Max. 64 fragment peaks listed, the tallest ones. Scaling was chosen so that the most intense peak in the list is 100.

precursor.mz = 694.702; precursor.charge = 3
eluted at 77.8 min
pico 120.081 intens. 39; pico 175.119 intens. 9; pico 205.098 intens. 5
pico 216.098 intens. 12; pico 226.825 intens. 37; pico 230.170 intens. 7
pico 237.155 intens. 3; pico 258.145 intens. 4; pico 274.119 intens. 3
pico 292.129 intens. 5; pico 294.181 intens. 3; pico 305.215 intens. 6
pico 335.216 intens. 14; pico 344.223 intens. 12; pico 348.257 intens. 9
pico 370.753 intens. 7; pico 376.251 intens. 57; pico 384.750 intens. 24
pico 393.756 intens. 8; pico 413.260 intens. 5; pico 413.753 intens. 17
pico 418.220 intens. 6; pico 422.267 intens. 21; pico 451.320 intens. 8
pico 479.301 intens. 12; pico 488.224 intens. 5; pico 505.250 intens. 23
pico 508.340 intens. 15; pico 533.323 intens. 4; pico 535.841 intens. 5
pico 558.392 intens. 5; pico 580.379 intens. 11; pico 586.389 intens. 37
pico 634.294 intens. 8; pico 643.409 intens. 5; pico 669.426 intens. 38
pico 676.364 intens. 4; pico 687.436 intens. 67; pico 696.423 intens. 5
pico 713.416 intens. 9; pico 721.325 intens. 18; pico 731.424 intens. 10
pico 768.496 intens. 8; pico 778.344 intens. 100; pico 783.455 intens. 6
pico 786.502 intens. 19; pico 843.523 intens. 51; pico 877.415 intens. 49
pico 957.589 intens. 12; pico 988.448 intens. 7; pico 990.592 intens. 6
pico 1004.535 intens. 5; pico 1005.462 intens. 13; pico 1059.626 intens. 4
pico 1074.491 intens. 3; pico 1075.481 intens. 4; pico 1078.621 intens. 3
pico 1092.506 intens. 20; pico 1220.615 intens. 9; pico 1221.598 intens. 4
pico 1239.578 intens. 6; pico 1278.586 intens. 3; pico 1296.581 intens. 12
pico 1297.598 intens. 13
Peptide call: [TMTpro]-APLTVGFSQVGSESGWR (firm)
Chemical formula: C87[13C]7H145N23[15N]2O28
Calculated monoisotopic mass: 2081.0866 Da
Intensity explained: 66%
Measured neutral mass: 2081.084 Da
Stretches of unproven order: P2-L3, S8-Q9, G15-W16
Fragment matches: 175.119 y1 | 418.220 y3 | 505.250 y4 | 634.294 y5 | 721.325 y6 | 778.344 y7 | 877.415 y8 | 1092.506 y10 | 1239.578 y11 | 376.251 b1 | 586.389 b3 | 687.436 b4 | 786.502 b5 | 843.523 b6 | 990.592 b7 | 488.224 y4-NH3 | 988.448 y9-NH3 | 1074.491 y10-H2O | 1075.481 y10-NH3 | 1278.586 y12-H2O | 669.426 b4-H2O | 768.496 b5-H2O | 348.257 a1 | 558.392 a3 | 205.098 internal-GF | 216.098 internal-SQ | 258.145 internal-TVG | 274.119 internal-GFS-H2O | 292.129 internal-GFS | 120.081 imm. F | 305.215 tag ion

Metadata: Protein cleavage by trypsin. Acquisition was done on Orbitrap Fusion Lumos.